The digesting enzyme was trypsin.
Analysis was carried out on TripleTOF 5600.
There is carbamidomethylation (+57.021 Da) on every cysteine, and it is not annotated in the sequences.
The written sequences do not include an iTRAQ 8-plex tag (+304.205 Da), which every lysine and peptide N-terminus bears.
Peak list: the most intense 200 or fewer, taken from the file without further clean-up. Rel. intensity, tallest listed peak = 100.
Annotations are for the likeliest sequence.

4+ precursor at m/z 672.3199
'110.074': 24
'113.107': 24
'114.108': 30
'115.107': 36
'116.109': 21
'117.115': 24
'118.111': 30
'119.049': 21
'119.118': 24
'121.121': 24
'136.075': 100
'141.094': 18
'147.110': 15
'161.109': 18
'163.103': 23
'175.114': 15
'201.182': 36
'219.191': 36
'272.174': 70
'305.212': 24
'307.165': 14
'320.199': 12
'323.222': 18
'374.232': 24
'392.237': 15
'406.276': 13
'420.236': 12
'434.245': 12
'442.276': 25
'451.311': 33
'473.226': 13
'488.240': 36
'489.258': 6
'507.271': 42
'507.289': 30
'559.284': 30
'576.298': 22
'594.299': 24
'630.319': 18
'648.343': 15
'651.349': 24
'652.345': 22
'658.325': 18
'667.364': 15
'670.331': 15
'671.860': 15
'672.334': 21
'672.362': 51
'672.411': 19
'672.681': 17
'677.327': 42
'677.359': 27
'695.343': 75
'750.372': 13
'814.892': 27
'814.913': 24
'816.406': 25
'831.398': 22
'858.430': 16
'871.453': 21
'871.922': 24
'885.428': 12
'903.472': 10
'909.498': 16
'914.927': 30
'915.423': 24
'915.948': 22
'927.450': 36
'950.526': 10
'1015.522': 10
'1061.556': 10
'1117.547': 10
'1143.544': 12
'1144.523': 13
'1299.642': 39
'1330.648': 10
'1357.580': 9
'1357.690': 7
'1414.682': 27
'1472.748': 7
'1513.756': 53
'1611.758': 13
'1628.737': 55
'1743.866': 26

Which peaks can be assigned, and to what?
* 136.075 = imm. Y
* 695.343 = b4+
* 272.174 = y2+
* 1628.737 = y15+
* 1513.756 = y14+
* 507.271 = b2+
* 1299.642 = y12+
* 115.107 = reporter
* 927.450 = b6-H2O+
* 488.240 = y4+
* 118.111 = reporter
* 914.927 = y17++
* 559.284 = y5+
* 114.108 = reporter
* 814.892 = y15++
* 1414.682 = y13+
* 121.121 = reporter
* 305.212 = cleaved tag
* 119.118 = reporter
* 594.299 = b3+
* 117.115 = reporter
* 915.423 = y17++ 13C
* 113.107 = reporter
* 831.398 = y8+
* 576.298 = b3-H2O+
* 116.109 = reporter
* 630.319 = y6+
* 858.430 = b5+
* 1611.758 = y15-NH3+
* 1143.544 = y11+
* 489.258 = b2-H2O+

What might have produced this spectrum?
#1 SDSTYSLDVDRPQSSNAASEPR, high

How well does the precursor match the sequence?
Computed m/z 672.3269, giving -10.4 ppm error.